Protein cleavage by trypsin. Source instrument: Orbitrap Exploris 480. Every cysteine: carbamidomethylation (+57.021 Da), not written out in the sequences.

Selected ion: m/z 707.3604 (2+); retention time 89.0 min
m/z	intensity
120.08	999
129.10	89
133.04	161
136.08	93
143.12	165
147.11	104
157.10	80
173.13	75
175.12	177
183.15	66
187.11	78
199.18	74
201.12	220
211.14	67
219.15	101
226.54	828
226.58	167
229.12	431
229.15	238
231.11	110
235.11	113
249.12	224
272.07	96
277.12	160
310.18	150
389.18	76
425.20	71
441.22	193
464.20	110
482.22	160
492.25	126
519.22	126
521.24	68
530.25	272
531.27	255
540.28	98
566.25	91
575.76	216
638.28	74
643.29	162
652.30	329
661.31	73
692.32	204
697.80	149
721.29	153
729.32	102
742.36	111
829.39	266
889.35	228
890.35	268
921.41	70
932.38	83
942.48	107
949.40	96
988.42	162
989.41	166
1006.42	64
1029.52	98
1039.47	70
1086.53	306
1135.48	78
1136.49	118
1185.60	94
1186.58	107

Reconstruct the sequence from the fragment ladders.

Neutral precursor mass: 1412.706 Da, from m/z 707.3604 at charge 2+.

y series read C-terminus first; origin at water plus a proton (19.018):
y1 147.11: +128.09 = K
y2 310.18: +163.07 = Y
y3 441.22: +131.04 = M
y4 540.28: +99.06 = V
y6 742.36: +202.08 = possibly A + M, or T + T
y7 829.39: +87.03 = S
y8 942.48: +113.09 = L/I
y9 1029.52: +87.04 = S
y10 1086.53: +57.01 = G
y11 1185.60: +99.07 = V
From the last y ion to the intact peptide (MH+): 228.11 = possibly D + L/I, or E + V

So far the sequence reads <gap 228.11>VGSLS<gap 202.08>VMYK, with masses in place of the unread parts. L stands for leucine or isoleucine, which have the same mass.

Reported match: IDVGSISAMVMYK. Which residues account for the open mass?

228.11: ID, 228.111 by calculation
202.08: AM, 202.078 by calculation
The whole peptide comes to 1412.704 Da, against 1412.706 measured.

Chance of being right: 0.99
Ions assigned:
mz,ion
229.12,b2
1086.53,y10
829.39,y7
201.12,a2
441.22,y3
310.18,y2
742.36,y6
942.48,y8
147.11,y1
1029.52,y9
540.28,y4
1185.60,y11
136.08,imm. Y
129.10,y1-H2O
389.18,SAMV internal
Probable co-eluting peptide: EFFVCYFEDR, charge 2, m/z 706.30; its peaks: y1 175.12, b2 277.12, y4 566.25, y5 729.32, y6 889.35, y7 988.42, y8 1135.48